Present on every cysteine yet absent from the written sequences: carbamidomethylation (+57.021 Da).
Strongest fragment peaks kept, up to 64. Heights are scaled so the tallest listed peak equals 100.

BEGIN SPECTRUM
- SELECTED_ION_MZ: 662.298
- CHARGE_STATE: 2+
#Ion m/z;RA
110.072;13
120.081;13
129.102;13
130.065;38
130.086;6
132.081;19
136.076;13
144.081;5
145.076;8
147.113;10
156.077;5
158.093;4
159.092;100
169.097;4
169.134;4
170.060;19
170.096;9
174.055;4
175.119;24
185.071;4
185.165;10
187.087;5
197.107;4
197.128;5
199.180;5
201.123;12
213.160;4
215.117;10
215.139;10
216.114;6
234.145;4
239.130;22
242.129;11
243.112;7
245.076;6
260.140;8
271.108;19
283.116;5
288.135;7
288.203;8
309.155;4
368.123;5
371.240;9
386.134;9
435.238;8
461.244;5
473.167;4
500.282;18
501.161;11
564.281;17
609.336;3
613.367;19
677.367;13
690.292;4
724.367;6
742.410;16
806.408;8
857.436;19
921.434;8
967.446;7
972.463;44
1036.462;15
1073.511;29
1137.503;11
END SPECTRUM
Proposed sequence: WTDDEIEM(ox)LR (99%)
Monoisotopic mass: 1322.5813 Da | Bonds covered: 9 of 9 | Measured neutral mass: 1322.581 Da
Peak annotations: y1-NH3 = 158.093 | imm W = 159.092 | y1 = 175.119 | a2 = 260.140 | b2 = 288.135 | y2 = 288.203 | y3-CH4SO = 371.240 | y3 = 435.238 | y4-CH4SO = 500.282 | y4 = 564.281 | y5-CH4SO = 613.367 | y5 = 677.367 | y6-CH4SO = 742.410 | y6 = 806.408 | y7-CH4SO = 857.436 | y7 = 921.434 | y8-CH4SO = 972.463 | y8 = 1036.462 | y9-CH4SO = 1073.511 | y9 = 1137.503

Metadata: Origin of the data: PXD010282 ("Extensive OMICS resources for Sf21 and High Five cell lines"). The study covers Spodoptera frugiperda and Trichoplusia ni. The sample: strain: Sf21; material: cells; extract: tryptic peptides, high pH reversed-phase prefractionated; method: MaxQuant Andromeda peak list, HCD FTMS. The protein sample was treated with trypsin for digestion. Charge deconvolution was applied to those fragments whose charge was readable.